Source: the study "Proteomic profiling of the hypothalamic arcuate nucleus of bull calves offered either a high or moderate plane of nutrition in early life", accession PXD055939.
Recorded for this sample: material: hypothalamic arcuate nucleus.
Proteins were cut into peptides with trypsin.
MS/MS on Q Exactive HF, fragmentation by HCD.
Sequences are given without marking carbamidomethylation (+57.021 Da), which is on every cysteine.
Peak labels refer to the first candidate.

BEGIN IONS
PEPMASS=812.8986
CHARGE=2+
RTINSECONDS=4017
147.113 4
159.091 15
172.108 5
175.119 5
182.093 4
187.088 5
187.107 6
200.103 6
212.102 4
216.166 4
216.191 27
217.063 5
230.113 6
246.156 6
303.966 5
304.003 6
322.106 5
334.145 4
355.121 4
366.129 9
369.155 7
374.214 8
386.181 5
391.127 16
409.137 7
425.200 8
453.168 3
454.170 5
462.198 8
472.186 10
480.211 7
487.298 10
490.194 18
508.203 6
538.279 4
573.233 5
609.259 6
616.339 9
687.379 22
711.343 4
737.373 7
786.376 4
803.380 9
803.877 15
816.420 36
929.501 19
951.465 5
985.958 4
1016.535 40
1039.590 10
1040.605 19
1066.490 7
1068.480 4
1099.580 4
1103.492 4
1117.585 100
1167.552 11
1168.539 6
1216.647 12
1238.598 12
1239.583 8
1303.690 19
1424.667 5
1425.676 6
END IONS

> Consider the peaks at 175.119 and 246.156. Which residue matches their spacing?
The gap amounts to 71.037; the matching residue is alanine (A) at residue mass 71.037.

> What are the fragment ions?
1117.585 = y10 | 1016.535 = y9 | 816.420 = y7 | 687.379 = y6 | 929.501 = y8 | 1303.690 = y12 | 490.194 = b5-18 | 391.127 = b4-18 | 803.877 = p-18^2 | 1216.647 = y11 | 487.298 = y4 | 616.339 = y5 | 374.214 = y3 | 409.137 = b4 | 480.211 = a5 | 200.103 = QA internal | 508.203 = b5 | 246.156 = y2 | 187.107 = SV internal | 609.259 = b6 | 322.106 = b3 | 175.119 = y1 | 172.108 = QA-28 internal | 1099.580 = y10-18 | 334.145 = M[Oxidation]SV internal

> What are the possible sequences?
SSM[Oxidation]SVTSLEAELQAR
Confidence in the match: 0.99
Other candidates: -

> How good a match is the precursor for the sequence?
The error is +3.2 ppm, given a calculated m/z of 812.8960.

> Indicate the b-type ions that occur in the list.
b3, b4, b5 and b6.